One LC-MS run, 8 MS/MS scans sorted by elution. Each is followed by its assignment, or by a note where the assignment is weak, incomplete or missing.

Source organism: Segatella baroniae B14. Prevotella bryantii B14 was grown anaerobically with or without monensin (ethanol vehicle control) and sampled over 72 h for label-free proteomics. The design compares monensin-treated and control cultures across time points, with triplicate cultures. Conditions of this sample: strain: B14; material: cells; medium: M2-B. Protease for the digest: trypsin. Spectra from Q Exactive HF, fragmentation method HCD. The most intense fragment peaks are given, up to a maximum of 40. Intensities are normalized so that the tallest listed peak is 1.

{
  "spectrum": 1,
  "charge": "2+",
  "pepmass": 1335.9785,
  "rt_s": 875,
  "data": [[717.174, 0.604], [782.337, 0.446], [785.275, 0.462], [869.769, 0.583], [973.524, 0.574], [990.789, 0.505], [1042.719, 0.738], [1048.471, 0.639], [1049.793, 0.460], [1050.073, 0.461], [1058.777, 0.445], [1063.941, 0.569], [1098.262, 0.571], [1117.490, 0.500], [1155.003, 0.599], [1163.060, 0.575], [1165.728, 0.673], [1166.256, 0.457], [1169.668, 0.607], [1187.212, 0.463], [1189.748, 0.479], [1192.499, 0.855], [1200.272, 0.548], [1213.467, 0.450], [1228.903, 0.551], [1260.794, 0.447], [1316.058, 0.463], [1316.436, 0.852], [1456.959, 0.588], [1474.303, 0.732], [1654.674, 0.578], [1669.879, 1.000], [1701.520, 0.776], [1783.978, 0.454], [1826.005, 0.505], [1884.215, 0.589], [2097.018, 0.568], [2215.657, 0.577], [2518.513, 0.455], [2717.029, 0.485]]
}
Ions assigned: no assignments
Candidate: not identified

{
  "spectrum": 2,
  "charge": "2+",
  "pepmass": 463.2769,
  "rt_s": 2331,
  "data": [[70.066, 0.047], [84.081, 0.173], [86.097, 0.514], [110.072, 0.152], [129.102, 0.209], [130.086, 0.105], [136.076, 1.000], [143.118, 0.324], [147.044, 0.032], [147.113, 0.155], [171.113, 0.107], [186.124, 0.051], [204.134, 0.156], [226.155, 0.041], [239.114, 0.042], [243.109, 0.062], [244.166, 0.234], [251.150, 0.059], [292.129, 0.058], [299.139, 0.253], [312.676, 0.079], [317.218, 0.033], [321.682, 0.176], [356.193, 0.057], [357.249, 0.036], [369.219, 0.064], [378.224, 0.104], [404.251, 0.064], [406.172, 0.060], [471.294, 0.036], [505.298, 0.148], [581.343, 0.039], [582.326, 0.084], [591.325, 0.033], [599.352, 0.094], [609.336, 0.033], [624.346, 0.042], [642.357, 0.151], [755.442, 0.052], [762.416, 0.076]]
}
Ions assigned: immonium L/I 86.097, y(1)-H2O 129.102, immonium K-NH3 84.081, y(2) 204.134, y(1) 147.113, immonium H 110.072, y(1)-NH3 130.086, b(7)-NH3 762.416, b(2) 251.150, y(2)-H2O 186.124
Candidate: HLTELKGK [0.30]; or HLTEKLGK [0.05]

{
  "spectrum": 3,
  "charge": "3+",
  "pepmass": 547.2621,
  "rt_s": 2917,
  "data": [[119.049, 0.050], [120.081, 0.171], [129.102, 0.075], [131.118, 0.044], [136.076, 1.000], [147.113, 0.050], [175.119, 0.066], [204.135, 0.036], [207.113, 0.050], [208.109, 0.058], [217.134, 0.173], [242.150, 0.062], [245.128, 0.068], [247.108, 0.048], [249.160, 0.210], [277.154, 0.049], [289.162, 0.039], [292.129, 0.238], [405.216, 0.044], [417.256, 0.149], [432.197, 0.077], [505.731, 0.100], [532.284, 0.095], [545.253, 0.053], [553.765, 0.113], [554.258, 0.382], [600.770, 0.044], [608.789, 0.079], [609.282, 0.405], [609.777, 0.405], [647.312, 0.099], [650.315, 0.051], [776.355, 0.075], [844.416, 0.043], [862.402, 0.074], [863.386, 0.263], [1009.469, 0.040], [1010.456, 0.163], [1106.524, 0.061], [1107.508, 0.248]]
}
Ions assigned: no assignments
Candidate: no peptide assigned
Some peaks fit a peptide that may have been co-isolated: GAYIQPFSENDKNR (3+), giving y(1) 175.119, y(2) 289.162, b(3) 292.129, b(4) 405.216, y(3) 417.256, y(4) 532.284, y(7) 862.402, y(8) 1009.469, y(9) 1106.524, b(10) 1107.508

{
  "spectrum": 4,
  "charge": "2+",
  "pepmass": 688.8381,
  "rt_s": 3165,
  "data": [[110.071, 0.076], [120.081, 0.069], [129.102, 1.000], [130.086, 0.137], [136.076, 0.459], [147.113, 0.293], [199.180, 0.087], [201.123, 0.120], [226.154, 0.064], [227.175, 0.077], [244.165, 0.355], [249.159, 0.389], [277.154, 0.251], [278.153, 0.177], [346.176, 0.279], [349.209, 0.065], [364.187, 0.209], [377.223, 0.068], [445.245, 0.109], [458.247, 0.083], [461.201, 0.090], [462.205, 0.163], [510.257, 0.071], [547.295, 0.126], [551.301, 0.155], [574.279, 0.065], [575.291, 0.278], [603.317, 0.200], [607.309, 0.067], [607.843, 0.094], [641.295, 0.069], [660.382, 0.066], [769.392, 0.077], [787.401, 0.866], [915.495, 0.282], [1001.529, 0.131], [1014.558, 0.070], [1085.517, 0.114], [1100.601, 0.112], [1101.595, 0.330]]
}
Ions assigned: y(1)-H2O 129.102, immonium Y 136.076, y(2) 244.165, y(1) 147.113, y(1)-NH3 130.086, y(9) 1085.517, immonium F 120.081, y(10)^2 607.309, y(2)-H2O 226.154
Candidate: YKDYSFDTIPK [0.85]
Chemical formula: C65H93N13O20
Cleavages seen: 4 of 10
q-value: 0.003
Stretches of unproven order: D3-I9

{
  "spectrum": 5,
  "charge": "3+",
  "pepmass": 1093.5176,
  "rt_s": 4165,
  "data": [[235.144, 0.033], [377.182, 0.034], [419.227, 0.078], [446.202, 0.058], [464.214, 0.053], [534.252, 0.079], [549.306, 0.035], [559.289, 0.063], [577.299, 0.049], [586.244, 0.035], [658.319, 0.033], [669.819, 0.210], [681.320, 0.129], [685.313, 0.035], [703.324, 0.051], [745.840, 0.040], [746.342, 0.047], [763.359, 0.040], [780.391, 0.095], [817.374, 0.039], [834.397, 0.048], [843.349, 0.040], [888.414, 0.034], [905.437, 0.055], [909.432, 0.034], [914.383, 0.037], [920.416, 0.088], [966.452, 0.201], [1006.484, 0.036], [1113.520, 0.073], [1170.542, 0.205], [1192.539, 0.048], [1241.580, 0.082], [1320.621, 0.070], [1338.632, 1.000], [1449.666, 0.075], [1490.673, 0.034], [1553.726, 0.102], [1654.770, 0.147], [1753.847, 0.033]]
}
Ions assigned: no assignments
Candidate: no peptide assigned

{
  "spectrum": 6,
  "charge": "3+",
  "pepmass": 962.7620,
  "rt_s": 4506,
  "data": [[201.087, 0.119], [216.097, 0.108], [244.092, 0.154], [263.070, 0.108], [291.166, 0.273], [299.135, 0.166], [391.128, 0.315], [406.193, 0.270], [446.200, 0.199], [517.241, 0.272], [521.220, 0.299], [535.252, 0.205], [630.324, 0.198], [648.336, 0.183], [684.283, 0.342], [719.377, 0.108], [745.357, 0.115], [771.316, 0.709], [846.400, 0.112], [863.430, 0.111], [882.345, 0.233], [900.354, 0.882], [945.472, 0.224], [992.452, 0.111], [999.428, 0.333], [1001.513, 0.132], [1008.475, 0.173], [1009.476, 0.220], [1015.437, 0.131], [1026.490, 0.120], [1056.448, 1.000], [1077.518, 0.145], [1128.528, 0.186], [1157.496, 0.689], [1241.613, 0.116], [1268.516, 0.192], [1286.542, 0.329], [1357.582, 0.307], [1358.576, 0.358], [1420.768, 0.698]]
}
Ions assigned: no assignments
Candidate: no reliable match

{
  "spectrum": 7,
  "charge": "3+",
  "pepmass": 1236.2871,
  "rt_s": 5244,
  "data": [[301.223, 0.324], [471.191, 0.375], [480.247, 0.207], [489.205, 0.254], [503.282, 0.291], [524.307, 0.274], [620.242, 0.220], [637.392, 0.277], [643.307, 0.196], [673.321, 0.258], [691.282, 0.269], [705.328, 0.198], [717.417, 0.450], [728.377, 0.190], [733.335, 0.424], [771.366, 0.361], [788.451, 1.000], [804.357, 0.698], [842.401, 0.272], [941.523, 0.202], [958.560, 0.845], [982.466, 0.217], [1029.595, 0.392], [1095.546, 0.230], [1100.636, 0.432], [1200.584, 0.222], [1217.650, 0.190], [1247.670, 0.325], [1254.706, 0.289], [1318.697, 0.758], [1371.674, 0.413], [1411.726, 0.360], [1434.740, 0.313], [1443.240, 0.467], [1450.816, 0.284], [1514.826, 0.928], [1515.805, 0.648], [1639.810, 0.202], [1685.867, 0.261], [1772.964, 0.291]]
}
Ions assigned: no assignments
Candidate: no reliable match

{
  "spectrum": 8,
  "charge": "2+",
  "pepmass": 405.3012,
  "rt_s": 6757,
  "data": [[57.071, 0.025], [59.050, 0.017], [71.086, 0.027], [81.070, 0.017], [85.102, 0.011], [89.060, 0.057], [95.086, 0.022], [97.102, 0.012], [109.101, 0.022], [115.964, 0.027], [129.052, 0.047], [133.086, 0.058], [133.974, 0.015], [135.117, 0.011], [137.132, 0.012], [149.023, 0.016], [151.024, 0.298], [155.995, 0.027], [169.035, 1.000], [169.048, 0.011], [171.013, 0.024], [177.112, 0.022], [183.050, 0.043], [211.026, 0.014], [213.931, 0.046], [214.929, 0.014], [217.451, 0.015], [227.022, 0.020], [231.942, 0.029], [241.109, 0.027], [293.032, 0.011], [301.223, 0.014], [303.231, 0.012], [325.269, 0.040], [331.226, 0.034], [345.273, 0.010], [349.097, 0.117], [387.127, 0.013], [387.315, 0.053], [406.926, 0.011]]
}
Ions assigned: no assignments
Candidate: unidentified